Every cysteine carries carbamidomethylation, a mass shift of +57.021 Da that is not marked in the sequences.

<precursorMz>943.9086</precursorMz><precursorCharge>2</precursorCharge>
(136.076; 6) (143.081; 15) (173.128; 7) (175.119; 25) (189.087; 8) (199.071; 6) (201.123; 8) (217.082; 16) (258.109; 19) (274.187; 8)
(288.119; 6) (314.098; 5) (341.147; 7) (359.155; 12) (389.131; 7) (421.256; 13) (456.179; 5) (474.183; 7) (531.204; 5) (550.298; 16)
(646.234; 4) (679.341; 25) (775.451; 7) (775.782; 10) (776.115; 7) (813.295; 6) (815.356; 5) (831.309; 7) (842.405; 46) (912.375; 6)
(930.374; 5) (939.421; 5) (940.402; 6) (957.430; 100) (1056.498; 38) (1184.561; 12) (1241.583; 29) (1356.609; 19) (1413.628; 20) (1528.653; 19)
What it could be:
1. AADTDGDGQVN(+0.98)YEEFVR (0.99)
Modifications: deamidation on N11 | Elemental formula: C79H115N21O33 | Bonds covered: 15 of 16 | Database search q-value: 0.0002 | Source protein: Calmodulin-like protein 3 (CALML3, P27482) | Protein positions: 128-144 | Taxon: Homo sapiens | Precursor neutral mass: 1885.803 Da | Order not fixed by the main ion series: none
Interpreted peaks: y7 at 957.43; y6 at 842.41; y8 at 1056.50; y10 at 1241.58; y5 at 679.34; y1 at 175.12; y12 at 1413.63; b3 at 258.11; y11 at 1356.61; y13 at 1528.65; y4 at 550.30; int DT at 217.08; b2 at 143.08; y3 at 421.26; b4 at 359.16; y9 at 1184.56; y2 at 274.19; int DT-CO at 189.09; b9 at 831.31; b5 at 474.18; int DTDG at 389.13; b4-H2O at 341.15; imm(Y) at 136.08; int DT-H2O at 199.07; b9-H2O at 813.30; b10-H2O at 912.38; y7-NH3 at 940.40; int ADT at 288.12; y14++ at 815.36; b6 at 531.20; b10 at 930.37; y7-H2O at 939.42; b7 at 646.23

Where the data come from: Derived from Homo sapiens. Digestion was done with trypsin. For these measurements the instrument was Q Exactive and fragmentation was done by HCD.